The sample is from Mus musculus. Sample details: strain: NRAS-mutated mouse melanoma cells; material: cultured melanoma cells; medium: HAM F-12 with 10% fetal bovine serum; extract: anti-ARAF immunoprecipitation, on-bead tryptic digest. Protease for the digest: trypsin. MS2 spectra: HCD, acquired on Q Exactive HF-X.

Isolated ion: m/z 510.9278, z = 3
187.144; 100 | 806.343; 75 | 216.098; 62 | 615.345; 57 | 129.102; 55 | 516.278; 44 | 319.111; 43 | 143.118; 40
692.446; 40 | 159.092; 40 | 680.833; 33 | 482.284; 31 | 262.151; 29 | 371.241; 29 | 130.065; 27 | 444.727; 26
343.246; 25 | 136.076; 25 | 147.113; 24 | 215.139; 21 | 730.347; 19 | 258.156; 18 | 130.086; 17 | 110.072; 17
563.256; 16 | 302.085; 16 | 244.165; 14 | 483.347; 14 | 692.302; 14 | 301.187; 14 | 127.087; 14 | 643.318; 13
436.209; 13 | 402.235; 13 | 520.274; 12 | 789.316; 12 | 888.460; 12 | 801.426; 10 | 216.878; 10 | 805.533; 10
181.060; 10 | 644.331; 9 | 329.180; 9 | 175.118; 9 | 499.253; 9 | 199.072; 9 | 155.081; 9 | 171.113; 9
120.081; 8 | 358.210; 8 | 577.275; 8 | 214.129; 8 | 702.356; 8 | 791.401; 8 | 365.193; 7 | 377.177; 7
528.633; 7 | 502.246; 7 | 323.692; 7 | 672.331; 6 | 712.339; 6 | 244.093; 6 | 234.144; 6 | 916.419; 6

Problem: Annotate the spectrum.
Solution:
129.10  y1-H2O
130.09  y1-NH3
143.12  a2
147.11  y1
159.09  immonium W
171.11  b2
244.17  y2
301.19  y3
402.24  y4
444.73  y8++
499.25  y5-NH3
516.28  y5
615.35  y6
643.32  b6
680.83  y12++
702.36  a7
712.34  b7-H2O
730.35  b7
801.43  y7
888.46  y8
916.42  b8

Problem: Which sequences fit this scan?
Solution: {"GLDRSNSWVNTGPK": "99%"}

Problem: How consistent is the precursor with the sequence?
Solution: The calculated m/z is 510.9268, so the error is +1.9 ppm.

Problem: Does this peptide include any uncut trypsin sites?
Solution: No cut occurred after R4, so the count is 1.